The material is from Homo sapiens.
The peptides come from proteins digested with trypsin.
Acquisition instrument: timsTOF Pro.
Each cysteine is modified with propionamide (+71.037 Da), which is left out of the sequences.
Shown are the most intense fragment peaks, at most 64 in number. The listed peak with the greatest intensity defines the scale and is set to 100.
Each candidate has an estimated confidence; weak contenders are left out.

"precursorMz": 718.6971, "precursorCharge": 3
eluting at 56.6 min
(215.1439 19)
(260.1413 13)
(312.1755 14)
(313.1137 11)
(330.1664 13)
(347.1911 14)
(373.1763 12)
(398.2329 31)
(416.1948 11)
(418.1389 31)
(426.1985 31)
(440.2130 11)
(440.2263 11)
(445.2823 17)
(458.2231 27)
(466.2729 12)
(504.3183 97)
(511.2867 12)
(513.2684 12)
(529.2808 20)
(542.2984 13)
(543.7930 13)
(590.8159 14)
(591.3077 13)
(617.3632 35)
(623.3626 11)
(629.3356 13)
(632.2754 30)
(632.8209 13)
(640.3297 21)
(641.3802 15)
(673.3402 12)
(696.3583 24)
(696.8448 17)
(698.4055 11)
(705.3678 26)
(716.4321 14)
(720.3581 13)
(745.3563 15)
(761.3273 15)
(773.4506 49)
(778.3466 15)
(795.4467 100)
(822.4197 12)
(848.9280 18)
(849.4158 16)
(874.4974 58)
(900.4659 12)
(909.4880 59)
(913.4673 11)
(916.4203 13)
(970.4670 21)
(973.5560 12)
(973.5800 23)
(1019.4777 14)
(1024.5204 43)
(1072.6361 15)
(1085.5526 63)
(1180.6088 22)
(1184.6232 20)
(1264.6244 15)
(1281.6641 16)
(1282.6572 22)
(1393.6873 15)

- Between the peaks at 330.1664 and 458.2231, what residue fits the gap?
  Difference 128.0567, in line with glutamine (Q) (residue mass 128.0586).

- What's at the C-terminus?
  Lysine [K].

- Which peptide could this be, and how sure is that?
  1. TLDQCIQTGVDNPGHPFIK 99%

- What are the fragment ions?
  330.1664 = b3; 398.2329 = y7^2; 416.1948 = int(QCI); 418.1389 = int(DQC); 426.1985 = int(VDNP); 440.2130 = b4-H2O; 458.2231 = b4; 504.3183 = y4; 590.8159 = y11^2; 632.2754 = b5; 632.8209 = y12-NH3^2; 641.3802 = y5; 696.3583 = y13-H2O^2; 696.8448 = y13-NH3^2; 698.4055 = y6; 705.3678 = y13^2; 745.3563 = b6; 795.4467 = y7; 848.9280 = y15^2; 909.4880 = y8; 970.4670 = y17^2; 1024.5204 = y9; 1180.6088 = y11; 1264.6244 = y12-NH3; 1281.6641 = y12; 1282.6572 = y12+i

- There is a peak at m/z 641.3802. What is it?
  m/z 641.3802 is identified as y5, representing the last 5 residues (HPFIK), charge 1+.